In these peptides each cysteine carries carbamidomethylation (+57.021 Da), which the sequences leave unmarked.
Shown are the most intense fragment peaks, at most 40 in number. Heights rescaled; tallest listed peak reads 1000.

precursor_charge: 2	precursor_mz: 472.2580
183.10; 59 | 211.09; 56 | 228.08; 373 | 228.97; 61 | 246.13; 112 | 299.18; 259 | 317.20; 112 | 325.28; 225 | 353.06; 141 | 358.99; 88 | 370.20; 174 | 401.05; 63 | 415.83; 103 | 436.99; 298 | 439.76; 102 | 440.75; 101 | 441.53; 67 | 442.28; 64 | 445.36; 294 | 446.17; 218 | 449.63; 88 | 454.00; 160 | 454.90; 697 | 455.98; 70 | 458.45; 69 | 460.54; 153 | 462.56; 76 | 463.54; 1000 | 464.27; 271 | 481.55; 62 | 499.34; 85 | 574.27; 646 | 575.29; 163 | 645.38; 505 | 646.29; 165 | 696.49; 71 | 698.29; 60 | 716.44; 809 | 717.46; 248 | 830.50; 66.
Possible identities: {"LNAAEQAAR": "confident"}
Mods: none; Elemental formula: C38H66N14O14; Monoisotopic mass: 942.4883 Da; Mass error: +13.9 ppm; Intensity explained: 62%; Backbone bonds with an ion: 7 of 8; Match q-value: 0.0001; Neutral mass: 942.501 Da; Residues whose order the peaks leave open: A8-R9
Labelled peaks: b2-NH3 211.09 | b2 228.08 | y2 246.13 | b3 299.18 | y3 317.20 | y7 2+ 358.99 | b4 370.20 | y8 2+ 415.83 | y4 445.36 | precursor-H2O 2+ 463.54 | b5 499.34 | y5 574.27 | y5 13C 575.29 | y6 645.38 | y6 13C 646.29 | y7 716.44 | y7 13C 717.46 | y8 830.50

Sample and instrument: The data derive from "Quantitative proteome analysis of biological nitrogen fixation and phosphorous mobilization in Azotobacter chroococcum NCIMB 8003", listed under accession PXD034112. Sample details: organism: Azotobacter chroococcum; strain: NCIMB 8003; material: cells. Peptides were produced with trypsin as the protease. MS/MS on Orbitrap Fusion, fragmentation by CID. MS2 resolution: low (0.5 m/z tolerance).